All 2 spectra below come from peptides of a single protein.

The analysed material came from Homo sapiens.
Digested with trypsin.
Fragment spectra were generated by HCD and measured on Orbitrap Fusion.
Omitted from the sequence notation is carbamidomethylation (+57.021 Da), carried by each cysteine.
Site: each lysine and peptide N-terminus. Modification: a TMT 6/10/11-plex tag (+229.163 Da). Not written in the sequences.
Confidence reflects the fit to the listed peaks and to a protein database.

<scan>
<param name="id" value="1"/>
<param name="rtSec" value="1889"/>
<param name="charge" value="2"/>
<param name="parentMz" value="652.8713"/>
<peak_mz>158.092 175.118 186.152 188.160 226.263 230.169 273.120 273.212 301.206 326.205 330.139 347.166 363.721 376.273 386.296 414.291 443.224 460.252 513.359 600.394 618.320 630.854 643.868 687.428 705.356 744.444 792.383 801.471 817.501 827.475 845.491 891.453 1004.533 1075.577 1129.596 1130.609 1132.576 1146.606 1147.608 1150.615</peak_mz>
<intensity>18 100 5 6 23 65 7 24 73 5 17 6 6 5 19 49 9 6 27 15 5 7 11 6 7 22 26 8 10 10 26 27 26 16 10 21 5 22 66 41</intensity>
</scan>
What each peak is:
y1 175.12
y3 347.17
y4 460.25
y6 618.32
y7 705.36
y8 792.38
y9 891.45
y10 1004.53
b1 301.21
b2 414.29
b3 513.36
b4 600.39
b5 687.43
b6 744.44
b7 845.49
y1-NH3 158.09
y2-NH3 273.12
y3-NH3 330.14
y4-NH3 443.22
b7-H2O 827.48
a1 273.21
a2 386.30
a7 817.50
precursor-H2O++ 643.87
tag ion 230.17
Assignment: AIVSSGTLGDR
Confidence in the match: 0.99

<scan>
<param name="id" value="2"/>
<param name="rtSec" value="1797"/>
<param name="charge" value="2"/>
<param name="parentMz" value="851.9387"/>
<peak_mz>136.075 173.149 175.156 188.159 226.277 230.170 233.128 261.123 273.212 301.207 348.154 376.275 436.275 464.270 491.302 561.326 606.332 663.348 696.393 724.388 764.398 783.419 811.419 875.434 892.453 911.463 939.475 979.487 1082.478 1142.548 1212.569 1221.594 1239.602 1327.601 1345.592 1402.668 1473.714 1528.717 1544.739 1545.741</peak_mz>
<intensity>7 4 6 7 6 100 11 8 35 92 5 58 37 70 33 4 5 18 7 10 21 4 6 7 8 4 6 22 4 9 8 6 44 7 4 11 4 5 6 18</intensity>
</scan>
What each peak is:
y1 376.28
y2 491.30
y3 606.33
y4 663.35
y5 764.40
y6 892.45
y7 979.49
y8 1142.55
y9 1239.60
y10 1402.67
b1 301.21
b2 464.27
b3 561.33
b4 724.39
b5 811.42
b6 939.48
b9 1212.57
b10 1327.60
y6-NH3 875.43
y9-H2O 1221.59
a1 273.21
a2 436.28
a4 696.39
a5 783.42
YP-CO internal 233.13
YP internal 261.12
PYS internal 348.15
imm Y 136.08
tag ion 230.17
Assignment: AYPYSQTGDDK
Confidence in the match: 0.99

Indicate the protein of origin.
CCAAT/enhancer-binding protein zeta (CEBPZ, Q03701).

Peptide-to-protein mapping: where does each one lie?
AIVSSGTLGDR (237-247), AYPYSQTGDDK (493-503).

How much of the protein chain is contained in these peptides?
Residue count: 22 covered of 1054 total (2%).